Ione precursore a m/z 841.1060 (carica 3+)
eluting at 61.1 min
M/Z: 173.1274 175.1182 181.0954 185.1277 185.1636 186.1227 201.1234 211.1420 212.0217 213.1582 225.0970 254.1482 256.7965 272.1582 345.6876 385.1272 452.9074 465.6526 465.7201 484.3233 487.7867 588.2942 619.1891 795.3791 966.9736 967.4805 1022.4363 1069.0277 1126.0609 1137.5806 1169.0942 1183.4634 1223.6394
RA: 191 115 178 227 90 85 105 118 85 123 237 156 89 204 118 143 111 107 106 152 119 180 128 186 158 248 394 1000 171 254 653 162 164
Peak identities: 173.1274 [internal LS-28]; 175.1182 [y1]; 185.1277 [b2]; 185.1636 [internal VI-28]; 201.1234 [internal LS]; 211.1420 [internal IP]; 213.1582 [internal VI]; 254.1482 [b3-18]; 272.1582 [b3]; 484.3233 [y4]; 1069.0277 [b19^2]; 1169.0942 [y20^2]
Ranked matches:
1. ALSIGFETC[Carbamidomethyl]RYGFIEGHVVIPR, probability 0.90
Formula: C115H177N31O31S
Mass error: +0.6 ppm
Share of listed intensity explained: 48%
Backbone bonds with an ion: 5 of 21
Species: Homo sapiens
Order not shown by the fragments: A1-L2, I4-V18, I20-P21

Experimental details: Sample: Homo sapiens. Conditions of this sample: material: urine; method: MStern blot, Q Exactive, 75 min gradient, DDA. Digestion: trypsin. For these spectra the fragmentation method was HCD.